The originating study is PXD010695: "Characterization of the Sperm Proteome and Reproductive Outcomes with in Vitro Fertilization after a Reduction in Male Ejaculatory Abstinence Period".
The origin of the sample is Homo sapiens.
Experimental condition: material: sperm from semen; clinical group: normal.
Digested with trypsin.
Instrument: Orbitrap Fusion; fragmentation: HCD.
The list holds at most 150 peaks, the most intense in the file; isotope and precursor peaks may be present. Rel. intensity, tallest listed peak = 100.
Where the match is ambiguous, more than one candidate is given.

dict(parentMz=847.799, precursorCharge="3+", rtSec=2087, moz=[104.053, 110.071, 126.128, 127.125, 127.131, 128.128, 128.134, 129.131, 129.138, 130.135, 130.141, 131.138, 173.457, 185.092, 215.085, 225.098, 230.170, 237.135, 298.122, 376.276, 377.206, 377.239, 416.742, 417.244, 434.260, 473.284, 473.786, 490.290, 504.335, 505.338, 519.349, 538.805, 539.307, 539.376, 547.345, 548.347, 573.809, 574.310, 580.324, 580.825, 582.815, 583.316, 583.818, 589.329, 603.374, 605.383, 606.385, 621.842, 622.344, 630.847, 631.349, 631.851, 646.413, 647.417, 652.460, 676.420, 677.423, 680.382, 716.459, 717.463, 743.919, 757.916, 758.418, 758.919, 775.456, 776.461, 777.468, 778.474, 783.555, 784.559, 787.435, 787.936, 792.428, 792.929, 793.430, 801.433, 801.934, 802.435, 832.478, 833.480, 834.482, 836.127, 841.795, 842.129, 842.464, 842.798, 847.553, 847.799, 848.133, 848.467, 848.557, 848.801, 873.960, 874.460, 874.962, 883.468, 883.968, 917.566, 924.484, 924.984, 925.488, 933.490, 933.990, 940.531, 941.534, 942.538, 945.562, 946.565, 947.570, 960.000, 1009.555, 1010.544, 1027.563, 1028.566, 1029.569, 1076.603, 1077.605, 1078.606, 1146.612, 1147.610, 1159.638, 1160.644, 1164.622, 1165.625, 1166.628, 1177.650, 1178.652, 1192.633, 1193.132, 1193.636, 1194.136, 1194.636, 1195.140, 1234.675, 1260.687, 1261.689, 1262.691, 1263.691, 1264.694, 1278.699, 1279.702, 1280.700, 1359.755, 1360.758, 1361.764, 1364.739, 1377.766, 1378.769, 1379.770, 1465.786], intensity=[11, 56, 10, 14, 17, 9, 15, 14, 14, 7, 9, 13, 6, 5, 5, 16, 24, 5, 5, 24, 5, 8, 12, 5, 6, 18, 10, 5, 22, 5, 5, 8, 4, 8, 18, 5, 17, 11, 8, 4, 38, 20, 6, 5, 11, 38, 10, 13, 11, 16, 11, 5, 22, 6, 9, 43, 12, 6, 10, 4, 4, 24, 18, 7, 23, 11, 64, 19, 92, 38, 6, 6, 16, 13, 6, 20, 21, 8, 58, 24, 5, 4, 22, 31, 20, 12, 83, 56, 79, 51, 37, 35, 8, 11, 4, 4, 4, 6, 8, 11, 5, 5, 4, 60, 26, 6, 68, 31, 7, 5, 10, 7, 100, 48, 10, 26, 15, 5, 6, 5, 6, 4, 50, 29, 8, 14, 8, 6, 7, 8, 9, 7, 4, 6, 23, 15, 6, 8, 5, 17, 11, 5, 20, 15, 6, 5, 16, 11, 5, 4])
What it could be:
1. (+229.16)-FGIVEGLMTTVHSYTATQK(+229.16)	99%
PTMs: a TMT 6/10/11-plex tag on the N-terminus and a TMT 6/10/11-plex tag on K19; Theoretical neutral mass: 2540.3714 Da; Explained intensity: 79%; Cleavages seen: 18 of 18; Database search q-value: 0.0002; Protein: Glyceraldehyde-3-phosphate dehydrogenase, testis-specific (GAPDHS, O14556); Residues: 240-258; Species: Homo sapiens; Precursor neutral mass: 2540.375 Da; Stretches of unproven order: none
Ions assigned: 104.053 (Imm-M), 110.071 (Imm-H), 126.128 (reporter ion), 127.125 (reporter ion), 127.131 (reporter ion), 128.128 (reporter ion), 128.134 (reporter ion), 129.131 (reporter ion), 129.138 (reporter ion), 130.135 (reporter ion), 130.141 (reporter ion), 131.138 (reporter ion), 225.098 (int. HS), 230.170 (intact tag), 237.135 (int. VH), 376.276 (y1), 377.239 (b1), 434.260 (b2), 504.335 (y2), 505.338 (y2 13C), 519.349 (a3), 547.345 (b3), 548.347 (b3 13C), 573.809 (y8-18^2), 574.310 (y8-18^2 13C), 582.815 (y8^2), 583.316 (y8^2 13C), 583.818 (y8^2 13C2), 605.383 (y3), 606.385 (y3 13C), 646.413 (b4), 647.417 (b4 13C), 676.420 (y4), 677.423 (y4 13C), 757.916 (b12^2), 758.418 (b12^2 13C), 758.919 (b12^2 13C2), 775.456 (b5), 776.461 (b5 13C), 777.468 (y5), 778.474 (y5 13C), 792.428 (b13-18^2), 792.929 (b13-18^2 13C), 793.430 (b13-18^2 13C2), 801.433 (b13^2), 801.934 (b13^2 13C), 802.435 (b13^2 13C2), 832.478 (b6), 833.480 (b6 13C), 834.482 (b6 13C2), 841.795 (precursor-18^3), 842.129 (precursor-18^3 13C), 842.464 (precursor-18^3 13C2), 842.798 (precursor-18^3 13C3), 847.799 (precursor^3), 848.133 (precursor^3 13C), 848.467 (precursor^3 13C2), 848.801 (precursor^3 13C3), 873.960 (b14-18^2), 874.460 (b14-18^2 13C), 874.962 (b14-18^2 13C2), 917.566 (a7), 924.484 (b15-18^2), 924.984 (b15-18^2 13C), 925.488 (b15-18^2 13C2), 933.490 (b15^2), 933.990 (b15^2 13C), 940.531 (y6), 941.534 (y6 13C), 942.538 (y6 13C2), 945.562 (b7), 946.565 (b7 13C), 947.570 (b7 13C2), 960.000 (b16-18^2), 1009.555 (y7-18), 1010.544 (y7-17), 1027.563 (y7), 1028.566 (y7 13C), 1029.569 (y7 13C2), 1076.603 (b8), 1077.605 (b8 13C), 1078.606 (b8 13C2), 1146.612 (y8-18), 1147.610 (y8-18 13C), 1159.638 (b9-18), 1160.644 (b9-18 13C), 1164.622 (y8), 1165.625 (y8 13C), 1166.628 (y8 13C2), 1177.650 (b9), 1178.652 (b9 13C), 1260.687 (b10-18), 1261.689 (b10-18 13C), 1262.691 (b10-18 13C2), 1263.691 (y9), 1264.694 (y9 13C), 1278.699 (b10), 1279.702 (b10 13C), 1280.700 (b10 13C2), 1359.755 (b11-18), 1360.758 (b11-18 13C), 1361.764 (b11-18 13C2), 1364.739 (y10), 1377.766 (b11), 1378.769 (b11 13C), 1379.770 (b11 13C2), 1465.786 (y11)